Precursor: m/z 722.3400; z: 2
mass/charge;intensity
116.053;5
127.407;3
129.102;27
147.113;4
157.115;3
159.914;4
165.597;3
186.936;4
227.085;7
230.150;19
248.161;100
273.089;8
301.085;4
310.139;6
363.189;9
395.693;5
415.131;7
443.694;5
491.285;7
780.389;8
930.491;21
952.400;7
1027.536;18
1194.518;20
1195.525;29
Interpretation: (ac)-EMNPPDNIKDTK
Confidence: 0.99
Calculated mass: 1442.6711 Da
Precursor mass error: -3.9 ppm
Explained intensity: 64%
Protein match: Interleukin-18 (IL18, Q14116)
Protein positions: 121-132
Order taken from the database: E1-N3, P5-I8
Peak labels: 129.10 -> y1-H2O, 147.11 -> y1, 230.15 -> y2-H2O, 248.16 -> y2, 310.14 -> int(PPD), 363.19 -> y3, 491.29 -> y4, 930.49 -> y8, 1027.54 -> y9

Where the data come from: Derived from Homo sapiens. Peptides were generated by digestion with trypsin. Ions fragmented via HCD.